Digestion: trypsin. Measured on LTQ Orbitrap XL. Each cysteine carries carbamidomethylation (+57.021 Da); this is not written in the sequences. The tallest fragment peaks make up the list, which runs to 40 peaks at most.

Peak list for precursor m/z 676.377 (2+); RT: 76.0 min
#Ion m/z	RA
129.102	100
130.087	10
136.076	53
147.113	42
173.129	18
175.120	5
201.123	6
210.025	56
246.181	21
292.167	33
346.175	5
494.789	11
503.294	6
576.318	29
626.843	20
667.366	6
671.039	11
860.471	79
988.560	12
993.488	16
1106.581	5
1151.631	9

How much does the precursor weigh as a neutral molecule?
The calculation (m/z − 1.00728) × 2 returns 1350.739 Da.

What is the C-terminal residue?
K, that is, lysine.

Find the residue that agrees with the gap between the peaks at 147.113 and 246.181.
Spacing 99.068 -> valine (V), residue mass 99.068.

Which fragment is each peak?
y1+ +K: 147.113
y2+ +V: 246.181
y8+: 860.471
y9+ +K: 988.560
y9++: 494.789
y10+ +Y: 1151.631
y10++: 576.318
y11++ +T: 626.843
b2+ +VT: 201.123
b9+: 993.488
b10+ +I: 1106.581
y1-H2O+: 129.102
y1-NH3+: 130.087
b3-H2O+: 346.175
a2+: 173.129
prec-H2O++: 667.366
internal-YK: 292.167
imm Y: 136.076

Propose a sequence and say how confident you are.
1) VTYKSEGVEIVK (99%)

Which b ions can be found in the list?
b2, b9 and b10.

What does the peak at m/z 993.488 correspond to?
m/z 993.488 = b9+; the first 9 residues (VTYKSEGVE), charge 1+.

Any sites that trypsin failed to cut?
Yes, 1; the enzyme did not cut after K4.

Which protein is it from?
UPF0313 protein PP_4872 (PP_4872, Q88DF3), residues 620 to 631.